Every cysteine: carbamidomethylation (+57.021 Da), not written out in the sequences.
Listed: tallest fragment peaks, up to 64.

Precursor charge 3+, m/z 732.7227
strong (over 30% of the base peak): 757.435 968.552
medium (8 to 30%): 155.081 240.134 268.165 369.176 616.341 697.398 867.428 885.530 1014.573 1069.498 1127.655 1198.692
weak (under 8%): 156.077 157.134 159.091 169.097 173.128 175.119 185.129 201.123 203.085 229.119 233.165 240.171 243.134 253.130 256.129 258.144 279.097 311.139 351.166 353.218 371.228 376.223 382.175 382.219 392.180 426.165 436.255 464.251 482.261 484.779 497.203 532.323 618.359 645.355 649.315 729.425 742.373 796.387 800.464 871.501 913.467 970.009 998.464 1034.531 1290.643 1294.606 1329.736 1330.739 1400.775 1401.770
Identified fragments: 376.223 [y3 +PFL] | 532.323 [y4 +R] | 757.435 [y6 +PQ] | 885.530 [y7 +K] | 1014.573 [y8 +E] | 1127.655 [y9 +L] | 1198.692 [y10 +A] | 1329.736 [y11 +M] | 1400.775 [y12 +A] | 913.467 [y15^2 +DYF] | 970.009 [y16^2 +L] | 1034.531 [y17^2 +E] | 258.144 [b2 +KE] | 371.228 [b3 +L] | 649.315 [b5 +DY] | 796.387 [b6 +F] | 867.428 [b7 +A] | 998.464 [b8 +M] | 1069.498 [b9 +A] | 240.134 [b2-H2O] | 353.218 [b3-H2O] | 1294.606 [b11-NH3] | 157.134 [internal AL-CO] | 185.129 [internal AL] | 201.123 [internal LD-CO] | 203.085 [internal AM] | 229.119 [internal LD] | 243.134 [internal EL] | 279.097 [internal DY] | 311.139 [internal YF] | 382.175 [internal YFA] | 382.219 [internal PQR] | 392.180 [internal LDY] | 426.165 [internal DYF] | 497.203 [internal DYFA] | 1330.739 [y11 isotope]
Likeliest peptide: KELDYFAMALEKPQRPFL [0.99]
Molecular formula: C103H158N24O27S | Theoretical neutral mass: 2195.1449 Da | Mass error: +0.6 ppm | Explained intensity: 53% | Bond coverage: 13 of 17 | Protein: Phosphoglycerate kinase (pgk1, A0A8C4IFY6) | Protein positions: 193-210 | Species: Dicentrarchus labrax | Measured neutral mass: 2195.146 Da | Residues the ladder does not order: D4-Y5, P13-Q14, P16-L18

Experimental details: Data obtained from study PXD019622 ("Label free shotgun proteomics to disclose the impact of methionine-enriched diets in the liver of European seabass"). Species sampled: Dicentrarchus labrax. Recorded for this sample: material: liver; time: 85 days of feeding. Enzyme: trypsin. The mass spectrometer used for acquisition was Q Exactive.